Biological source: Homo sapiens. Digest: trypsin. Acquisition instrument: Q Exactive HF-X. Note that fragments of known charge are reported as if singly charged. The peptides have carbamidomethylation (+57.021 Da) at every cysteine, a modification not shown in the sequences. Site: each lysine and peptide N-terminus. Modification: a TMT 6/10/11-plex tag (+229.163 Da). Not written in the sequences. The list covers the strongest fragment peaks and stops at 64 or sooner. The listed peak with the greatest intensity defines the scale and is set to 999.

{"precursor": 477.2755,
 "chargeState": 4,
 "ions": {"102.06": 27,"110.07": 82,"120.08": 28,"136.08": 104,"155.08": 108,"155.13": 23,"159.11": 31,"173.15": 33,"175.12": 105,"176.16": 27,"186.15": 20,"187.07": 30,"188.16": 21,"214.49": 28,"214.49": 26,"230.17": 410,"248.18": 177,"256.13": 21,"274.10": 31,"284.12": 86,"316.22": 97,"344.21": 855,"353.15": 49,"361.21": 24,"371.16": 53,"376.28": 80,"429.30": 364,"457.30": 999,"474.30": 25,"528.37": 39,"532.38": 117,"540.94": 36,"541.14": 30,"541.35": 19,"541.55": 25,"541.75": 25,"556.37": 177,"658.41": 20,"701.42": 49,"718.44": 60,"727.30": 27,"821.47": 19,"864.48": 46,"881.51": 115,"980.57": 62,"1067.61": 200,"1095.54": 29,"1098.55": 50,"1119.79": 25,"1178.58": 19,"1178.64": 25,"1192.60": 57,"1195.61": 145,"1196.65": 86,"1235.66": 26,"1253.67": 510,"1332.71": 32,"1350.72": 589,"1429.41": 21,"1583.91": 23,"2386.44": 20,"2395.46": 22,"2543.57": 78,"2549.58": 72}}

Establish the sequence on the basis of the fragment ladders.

Taking the precursor at m/z 477.2755 with its charge of 4+, we get a neutral mass of 1905.073 Da.

Stepping through the y ions from the C-terminus, beginning from water plus a proton (19.018):
y1 175.12: +156.10 = R
y2 532.38: +357.26 = K(+229.16)
y? 718.44: +186.06 = possibly W, or A + D, or E + G
y? 881.51: +163.07 = Y
y? 980.57: +99.06 = V
y? 1067.61: +87.04 = S
y? 1196.65: +129.04 = E
y? 1253.67: +57.02 = G
y? 1350.72: +97.05 = P
Spacing between the final y ion and MH+: 555.36 = a gap (residues unknown)

The b series goes from the N-terminus, and its starting value is a proton (1.007):
b1 344.21: +343.20 = N with the terminal +229.16
b2 457.30: +113.09 = L/I
b3 556.37: +99.07 = V

The steps fix NLVPGESVY(186.06 Da)KR, where a mass stands for residues that they leave open. L is written for L/I.

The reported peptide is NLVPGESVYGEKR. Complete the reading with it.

- GE: calculated 186.064, observed 186.06
The whole peptide comes to 1905.073 Da, against 1905.073 measured.

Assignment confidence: 0.99
Labelled peaks:
457.30: b2
344.21: b1
1350.72: y10
1253.67: y9
230.17: tag ion
429.30: a2
1067.61: y7
556.37: b3
532.38: y2
881.51: y5
155.08: PG internal
175.12: y1
136.08: immonium Y
316.22: a1
284.12: PGE internal
1196.65: y8
980.57: y6
718.44: y4
371.16: PGES internal
701.42: y4-17
864.48: y5-17
528.37: a3
1332.71: y10-18
274.10: GES internal
187.07: GE internal
102.06: immonium E
1235.66: y9-18
1178.64: y8-18
821.47: b6-18